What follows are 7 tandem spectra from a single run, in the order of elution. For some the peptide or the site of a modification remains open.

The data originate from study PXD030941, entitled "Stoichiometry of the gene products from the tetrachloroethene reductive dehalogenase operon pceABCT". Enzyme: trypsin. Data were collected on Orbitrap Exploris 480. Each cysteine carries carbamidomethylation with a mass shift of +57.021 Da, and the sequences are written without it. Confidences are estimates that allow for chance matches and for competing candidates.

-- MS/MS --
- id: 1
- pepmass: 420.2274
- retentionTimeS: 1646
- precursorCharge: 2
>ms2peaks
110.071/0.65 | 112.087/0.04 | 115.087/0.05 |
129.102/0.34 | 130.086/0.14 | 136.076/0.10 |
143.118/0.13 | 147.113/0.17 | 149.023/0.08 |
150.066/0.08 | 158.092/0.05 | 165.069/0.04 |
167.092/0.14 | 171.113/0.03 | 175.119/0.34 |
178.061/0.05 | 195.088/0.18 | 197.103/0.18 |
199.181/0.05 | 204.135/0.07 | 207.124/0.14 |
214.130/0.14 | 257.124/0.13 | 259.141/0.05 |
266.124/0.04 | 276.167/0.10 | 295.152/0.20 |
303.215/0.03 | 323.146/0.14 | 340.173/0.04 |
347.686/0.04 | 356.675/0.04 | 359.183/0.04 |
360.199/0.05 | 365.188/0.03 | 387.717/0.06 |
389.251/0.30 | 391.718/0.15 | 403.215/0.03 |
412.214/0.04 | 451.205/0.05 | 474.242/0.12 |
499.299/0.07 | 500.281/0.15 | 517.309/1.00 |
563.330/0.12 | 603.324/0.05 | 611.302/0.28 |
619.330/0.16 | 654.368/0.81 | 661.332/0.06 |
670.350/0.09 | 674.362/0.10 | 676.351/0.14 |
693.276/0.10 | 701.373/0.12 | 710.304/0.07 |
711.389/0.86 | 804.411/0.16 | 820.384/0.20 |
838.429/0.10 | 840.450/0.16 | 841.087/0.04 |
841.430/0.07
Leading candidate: GAGHQLTR - firm
Precursor mass error: -0.8 ppm; Bonds covered: 7 of 7
Fragment ions: 110.071: immonium H, 112.087: immonium R-NH3, 158.092: a3, 167.092: GH-CO internal, 175.119: y1, 195.088: GH internal, 259.141: y2-NH3, 266.124: HQ internal, 276.167: y2, 295.152: a4, 323.146: b4, 347.686: y6-NH3^2+, 389.251: y3, 391.718: y7^2+, 451.205: b5, 499.299: y4-H2O, 500.281: y4-NH3, 517.309: y4, 654.368: y5, 711.389: y6

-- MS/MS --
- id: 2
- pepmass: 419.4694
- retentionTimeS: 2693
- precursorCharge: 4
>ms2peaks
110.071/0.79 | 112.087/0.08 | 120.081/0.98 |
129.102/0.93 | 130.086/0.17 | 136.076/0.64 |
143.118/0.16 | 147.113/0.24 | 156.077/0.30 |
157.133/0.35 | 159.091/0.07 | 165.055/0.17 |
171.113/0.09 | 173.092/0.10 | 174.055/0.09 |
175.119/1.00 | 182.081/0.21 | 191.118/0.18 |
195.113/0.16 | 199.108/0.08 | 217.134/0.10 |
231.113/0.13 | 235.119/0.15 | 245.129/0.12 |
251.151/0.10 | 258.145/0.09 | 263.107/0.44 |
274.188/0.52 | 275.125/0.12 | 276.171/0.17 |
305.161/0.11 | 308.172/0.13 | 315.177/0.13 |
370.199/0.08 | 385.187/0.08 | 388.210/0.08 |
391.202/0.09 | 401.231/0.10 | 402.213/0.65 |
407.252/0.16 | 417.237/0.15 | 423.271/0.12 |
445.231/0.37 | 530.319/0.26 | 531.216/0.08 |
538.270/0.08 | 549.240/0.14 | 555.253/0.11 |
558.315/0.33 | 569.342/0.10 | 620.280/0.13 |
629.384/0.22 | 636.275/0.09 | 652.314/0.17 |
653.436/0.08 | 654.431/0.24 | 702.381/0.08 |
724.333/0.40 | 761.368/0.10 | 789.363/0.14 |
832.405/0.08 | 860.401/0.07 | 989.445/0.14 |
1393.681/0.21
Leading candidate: AIPEGRPDHAEIDVR - tentative
Fragment ions: 110.071: immonium H, 112.087: immonium R-NH3, 157.133: a2, 175.119: y1, 195.113: y3^2+, 274.188: y2, 702.381: y6, 1393.681: y12

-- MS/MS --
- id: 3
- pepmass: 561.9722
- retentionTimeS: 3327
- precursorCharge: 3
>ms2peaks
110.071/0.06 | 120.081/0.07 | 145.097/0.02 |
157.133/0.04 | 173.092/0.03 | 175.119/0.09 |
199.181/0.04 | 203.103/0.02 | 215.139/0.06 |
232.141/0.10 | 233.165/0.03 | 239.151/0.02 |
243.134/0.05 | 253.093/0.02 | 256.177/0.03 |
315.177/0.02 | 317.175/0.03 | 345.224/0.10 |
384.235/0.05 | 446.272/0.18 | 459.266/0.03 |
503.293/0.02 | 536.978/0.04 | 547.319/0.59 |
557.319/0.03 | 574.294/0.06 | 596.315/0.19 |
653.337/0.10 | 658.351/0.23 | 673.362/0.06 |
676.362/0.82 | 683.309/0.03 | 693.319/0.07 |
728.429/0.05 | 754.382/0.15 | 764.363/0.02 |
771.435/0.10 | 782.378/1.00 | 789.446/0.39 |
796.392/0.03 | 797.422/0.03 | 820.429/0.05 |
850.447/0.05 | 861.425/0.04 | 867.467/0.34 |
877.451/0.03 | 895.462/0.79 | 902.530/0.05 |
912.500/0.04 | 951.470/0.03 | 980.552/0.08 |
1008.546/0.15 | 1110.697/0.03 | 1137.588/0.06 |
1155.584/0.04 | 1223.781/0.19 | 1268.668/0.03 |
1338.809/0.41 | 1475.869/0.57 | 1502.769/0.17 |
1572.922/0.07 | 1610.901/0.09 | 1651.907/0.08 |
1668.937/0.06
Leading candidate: VRQPN(+0.98)GELLETTIGR - firm
Precursor mass error: -0.2 ppm; Bonds covered: 12 of 14
Fragment ions: 120.081: b2-NH3^2+, 175.119: y1, 203.103: TT internal, 215.139: TI internal, 232.141: y2, 239.151: b2-NH3, 243.134: EL internal, 256.177: b2, 345.224: y3, 384.235: b3, 446.272: y4, 547.319: y5, 596.315: b5, 653.337: b6, 658.351: y6-H2O, 676.362: y6, 754.382: a7, 764.363: b7-H2O, 771.435: y7-H2O, 782.378: b7, 789.446: y7, 867.467: a8, 877.451: b8-H2O, 895.462: b8, 902.530: y8, 980.552: a9, 1008.546: b9, 1137.588: b10

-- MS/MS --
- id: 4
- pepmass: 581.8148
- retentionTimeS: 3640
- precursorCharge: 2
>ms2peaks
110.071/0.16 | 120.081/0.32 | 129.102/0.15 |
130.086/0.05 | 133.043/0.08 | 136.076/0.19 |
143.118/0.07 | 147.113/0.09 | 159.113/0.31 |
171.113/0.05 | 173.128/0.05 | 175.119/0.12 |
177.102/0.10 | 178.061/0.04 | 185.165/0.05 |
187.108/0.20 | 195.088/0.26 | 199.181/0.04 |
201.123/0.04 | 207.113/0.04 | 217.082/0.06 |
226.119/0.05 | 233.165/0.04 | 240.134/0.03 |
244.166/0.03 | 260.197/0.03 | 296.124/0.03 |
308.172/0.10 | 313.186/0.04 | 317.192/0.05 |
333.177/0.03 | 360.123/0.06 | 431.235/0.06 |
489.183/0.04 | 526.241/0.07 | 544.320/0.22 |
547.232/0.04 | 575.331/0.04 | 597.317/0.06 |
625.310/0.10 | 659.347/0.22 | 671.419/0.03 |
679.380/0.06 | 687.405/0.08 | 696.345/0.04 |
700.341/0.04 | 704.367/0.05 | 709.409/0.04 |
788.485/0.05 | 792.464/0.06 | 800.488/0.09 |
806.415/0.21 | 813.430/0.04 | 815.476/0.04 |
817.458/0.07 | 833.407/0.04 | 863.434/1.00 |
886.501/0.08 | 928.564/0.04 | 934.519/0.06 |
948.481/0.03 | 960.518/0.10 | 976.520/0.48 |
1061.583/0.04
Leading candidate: SVIGFDINAAR - firm
Precursor mass error: +0.7 ppm; Bonds covered: 8 of 10
Fragment ions: 120.081: immonium F, 143.118: IG-CO internal, 159.113: a2, 171.113: IG internal, 175.119: y1, 187.108: b2, 317.192: y3, 431.235: y4, 544.320: y5, 659.347: y6, 806.415: y7, 863.434: y8, 976.520: y9

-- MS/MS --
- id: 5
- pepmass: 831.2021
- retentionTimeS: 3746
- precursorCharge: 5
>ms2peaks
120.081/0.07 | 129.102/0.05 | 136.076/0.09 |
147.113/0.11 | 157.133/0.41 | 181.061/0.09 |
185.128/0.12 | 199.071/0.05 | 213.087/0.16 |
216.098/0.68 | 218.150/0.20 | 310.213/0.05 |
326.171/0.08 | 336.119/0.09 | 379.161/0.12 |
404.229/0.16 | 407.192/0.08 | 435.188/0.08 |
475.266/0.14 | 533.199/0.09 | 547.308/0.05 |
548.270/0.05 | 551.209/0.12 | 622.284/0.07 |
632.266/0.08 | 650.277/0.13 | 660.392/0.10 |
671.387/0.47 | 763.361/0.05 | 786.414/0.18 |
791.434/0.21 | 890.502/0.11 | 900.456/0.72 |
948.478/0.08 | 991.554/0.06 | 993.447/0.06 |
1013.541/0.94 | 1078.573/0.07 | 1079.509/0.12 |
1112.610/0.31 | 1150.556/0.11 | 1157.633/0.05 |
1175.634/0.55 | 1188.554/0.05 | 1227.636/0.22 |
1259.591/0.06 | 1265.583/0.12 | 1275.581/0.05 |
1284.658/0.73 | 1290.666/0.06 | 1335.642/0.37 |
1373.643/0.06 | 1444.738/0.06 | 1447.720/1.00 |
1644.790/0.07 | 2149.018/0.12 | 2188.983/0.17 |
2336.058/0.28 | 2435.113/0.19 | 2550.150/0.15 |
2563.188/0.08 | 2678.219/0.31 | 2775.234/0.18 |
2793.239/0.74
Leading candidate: AIDN(+0.98)GEEVHTDTSYPIHRPAPAFVDQDPSTVMLETGIK - good
Precursor mass error: -1.3 ppm; Bonds covered: 10 of 37
Fragment ions: 120.081: immonium F, 129.102: y1-H2O, 136.076: immonium Y, 147.113: y1, 157.133: a2, 185.128: b2, 547.308: y5, 660.392: y6, 791.434: y7, 890.502: y8, 991.554: y9, 1078.573: y10, 1157.633: y11-H2O, 1175.634: y11, 1290.666: y12

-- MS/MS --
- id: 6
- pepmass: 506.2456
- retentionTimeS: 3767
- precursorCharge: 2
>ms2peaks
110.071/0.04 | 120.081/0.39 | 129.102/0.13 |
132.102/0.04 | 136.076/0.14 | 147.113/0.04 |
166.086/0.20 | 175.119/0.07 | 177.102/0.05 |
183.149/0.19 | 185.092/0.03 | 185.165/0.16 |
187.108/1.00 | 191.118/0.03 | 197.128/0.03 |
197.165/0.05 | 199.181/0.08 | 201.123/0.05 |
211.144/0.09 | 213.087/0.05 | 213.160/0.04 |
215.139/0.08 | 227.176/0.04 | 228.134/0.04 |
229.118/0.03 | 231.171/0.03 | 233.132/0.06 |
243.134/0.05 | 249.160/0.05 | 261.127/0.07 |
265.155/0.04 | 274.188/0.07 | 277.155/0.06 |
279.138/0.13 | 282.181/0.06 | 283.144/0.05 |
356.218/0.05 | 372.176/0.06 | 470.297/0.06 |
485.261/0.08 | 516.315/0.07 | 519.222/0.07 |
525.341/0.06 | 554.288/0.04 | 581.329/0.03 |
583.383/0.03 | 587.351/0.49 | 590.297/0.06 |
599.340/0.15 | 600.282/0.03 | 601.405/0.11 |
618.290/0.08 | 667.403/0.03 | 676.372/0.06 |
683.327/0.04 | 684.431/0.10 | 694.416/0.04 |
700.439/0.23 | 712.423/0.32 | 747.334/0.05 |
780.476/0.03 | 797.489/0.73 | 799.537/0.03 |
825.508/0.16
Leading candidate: M(+15.99)LSGGGVEVF - fair
Fragment ions: 120.081: immonium F, 166.086: y1, 197.128: b2-CH4SO, 233.132: a2, 261.127: b2, 265.155: y2, 519.222: b6, 590.297: a7, 600.282: b7-H2O, 618.290: b7, 747.334: b8

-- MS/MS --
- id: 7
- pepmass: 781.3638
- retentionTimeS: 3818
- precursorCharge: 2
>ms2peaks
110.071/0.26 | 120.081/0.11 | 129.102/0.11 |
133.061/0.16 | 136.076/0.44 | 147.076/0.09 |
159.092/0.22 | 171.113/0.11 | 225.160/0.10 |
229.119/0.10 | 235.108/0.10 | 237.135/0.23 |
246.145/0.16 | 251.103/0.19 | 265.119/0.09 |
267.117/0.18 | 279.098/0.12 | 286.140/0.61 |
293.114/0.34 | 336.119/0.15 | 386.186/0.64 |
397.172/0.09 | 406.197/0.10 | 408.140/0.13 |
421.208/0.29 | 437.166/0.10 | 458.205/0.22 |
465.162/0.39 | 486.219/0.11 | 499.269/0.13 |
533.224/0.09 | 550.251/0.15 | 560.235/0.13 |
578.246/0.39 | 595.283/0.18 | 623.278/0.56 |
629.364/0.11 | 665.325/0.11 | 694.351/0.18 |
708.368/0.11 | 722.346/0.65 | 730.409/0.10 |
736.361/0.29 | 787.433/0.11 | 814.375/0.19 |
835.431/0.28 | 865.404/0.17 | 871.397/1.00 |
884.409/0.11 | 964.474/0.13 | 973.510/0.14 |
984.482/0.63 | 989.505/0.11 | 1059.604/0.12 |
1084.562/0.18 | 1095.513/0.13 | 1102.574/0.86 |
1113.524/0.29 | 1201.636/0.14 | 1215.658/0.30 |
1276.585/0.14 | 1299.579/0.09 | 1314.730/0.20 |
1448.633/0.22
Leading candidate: IGDYEIGGEEIHVM - firm
Precursor mass error: +0.0 ppm; Bonds covered: 9 of 13
Fragment ions: 110.071: immonium H, 136.076: immonium Y, 171.113: b2, 286.140: b3, 336.119: GDY internal, 386.186: y3, 406.197: YEI internal, 408.140: DYE internal, 465.162: GDYE internal, 499.269: y4, 550.251: a5, 560.235: b5-H2O, 578.246: b5, 814.375: y7, 871.397: y8, 984.482: y9, 1095.513: y10-H2O, 1113.524: y10, 1276.585: y11, 1448.633: y13